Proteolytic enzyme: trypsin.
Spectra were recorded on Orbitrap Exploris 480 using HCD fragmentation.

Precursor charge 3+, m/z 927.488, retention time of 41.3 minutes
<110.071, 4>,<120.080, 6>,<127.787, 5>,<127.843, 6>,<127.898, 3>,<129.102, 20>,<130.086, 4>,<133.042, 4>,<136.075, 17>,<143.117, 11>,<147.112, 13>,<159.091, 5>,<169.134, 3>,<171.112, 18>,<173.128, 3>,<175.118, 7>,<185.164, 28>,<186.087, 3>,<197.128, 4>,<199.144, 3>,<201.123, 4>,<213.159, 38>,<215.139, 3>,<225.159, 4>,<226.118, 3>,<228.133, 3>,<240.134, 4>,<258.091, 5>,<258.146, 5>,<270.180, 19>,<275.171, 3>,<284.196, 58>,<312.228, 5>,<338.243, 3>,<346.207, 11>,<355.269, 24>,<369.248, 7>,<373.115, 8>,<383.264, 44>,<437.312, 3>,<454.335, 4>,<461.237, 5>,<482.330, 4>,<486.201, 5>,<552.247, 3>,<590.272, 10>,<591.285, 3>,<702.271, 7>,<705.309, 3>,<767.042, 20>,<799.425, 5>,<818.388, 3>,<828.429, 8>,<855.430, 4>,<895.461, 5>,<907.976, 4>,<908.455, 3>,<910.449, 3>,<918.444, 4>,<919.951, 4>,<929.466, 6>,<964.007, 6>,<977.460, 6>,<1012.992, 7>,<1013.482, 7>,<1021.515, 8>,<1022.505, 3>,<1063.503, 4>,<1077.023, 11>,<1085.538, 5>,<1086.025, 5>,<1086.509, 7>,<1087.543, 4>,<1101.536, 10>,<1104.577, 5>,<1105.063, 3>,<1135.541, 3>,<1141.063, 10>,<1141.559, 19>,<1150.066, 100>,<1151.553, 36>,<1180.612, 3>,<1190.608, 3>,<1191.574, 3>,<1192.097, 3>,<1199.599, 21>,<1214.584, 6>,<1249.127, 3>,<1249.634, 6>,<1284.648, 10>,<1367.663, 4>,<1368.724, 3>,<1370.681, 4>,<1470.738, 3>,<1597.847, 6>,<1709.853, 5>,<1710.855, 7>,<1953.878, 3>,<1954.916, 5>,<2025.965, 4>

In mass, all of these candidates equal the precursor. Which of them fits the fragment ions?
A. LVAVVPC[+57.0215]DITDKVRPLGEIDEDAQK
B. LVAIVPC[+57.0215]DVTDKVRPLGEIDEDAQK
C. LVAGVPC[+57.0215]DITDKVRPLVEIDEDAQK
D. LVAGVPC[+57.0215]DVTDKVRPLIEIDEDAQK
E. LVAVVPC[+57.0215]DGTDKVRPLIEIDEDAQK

Option A: LVAVVPC[+57.0215]DITDKVRPLGEIDEDAQK. Matched b and y fragment ions: 22 for A, 15 for B, 13 for C, 11 for D and 18 for E.

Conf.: very strong
Peak labels:
147.112 → y1
275.171 → y2
346.207 → y3
461.237 → y4
590.272 → y5
705.309 → y6
818.388 → y7
1214.584 → y11
1370.681 → y12
1597.847 → y14
799.425 → y14(2+)
964.007 → y17(2+)
1021.515 → y18(2+)
1101.536 → y19(2+)
1150.066 → y20(2+)
1199.599 → y21(2+)
1249.127 → y22(2+)
1284.648 → y23(2+)
213.159 → b2
284.196 → b3
383.264 → b4
482.330 → b5
129.102 → y1-H2O
130.086 → y1-NH3
258.146 → y2-NH3
1012.992 → y18-NH3(2+)
1141.063 → y20-H2O(2+)
1141.559 → y20-NH3(2+)
185.164 → a2
355.269 → a4
454.335 → a5
143.117 → int(VA-CO)
169.134 → int(VP-CO)
171.112 → int(VA)
197.128 → int(VP)
199.144 → int(VV)
215.139 → int(IT)
258.091 → int(PC[+57.0215])
270.180 → int(VAV)
369.248 → int(VAVV)
373.115 → int(PC[+57.0215]D)
486.201 → int(PC[+57.0215]DI)
702.271 → int(PC[+57.0215]DITD)
133.042 → immonium C(cam)
1249.634 → y22(2+) 13C